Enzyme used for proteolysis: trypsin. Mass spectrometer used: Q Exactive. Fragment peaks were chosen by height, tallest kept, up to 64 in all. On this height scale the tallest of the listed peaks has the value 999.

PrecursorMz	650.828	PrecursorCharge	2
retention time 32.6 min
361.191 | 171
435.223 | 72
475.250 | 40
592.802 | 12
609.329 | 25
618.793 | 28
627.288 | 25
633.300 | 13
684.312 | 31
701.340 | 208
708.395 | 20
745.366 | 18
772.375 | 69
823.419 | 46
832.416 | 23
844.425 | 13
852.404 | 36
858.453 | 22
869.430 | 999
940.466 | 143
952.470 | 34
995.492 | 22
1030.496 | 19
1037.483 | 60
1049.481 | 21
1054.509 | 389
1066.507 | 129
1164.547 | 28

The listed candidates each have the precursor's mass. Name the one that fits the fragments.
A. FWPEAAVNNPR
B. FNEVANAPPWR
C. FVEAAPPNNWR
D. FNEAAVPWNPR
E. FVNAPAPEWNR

E, sequence FVNAPAPEWNR. Count the b and y ions that match: 0 for A, 1 for B, 3 for C, 0 for D and 8 for E.

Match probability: 0.99
Peak annotations: 869.430 [y7+] | 1054.509 [y9+] | 701.340 [y5+] | 361.191 [b3+] | 940.466 [y8+] | 435.223 [y7++] | 772.375 [y6+] | 1037.483 [y9-NH3+] | 475.250 [y3+] | 852.404 [y7-NH3+] | 684.312 [y5-NH3+]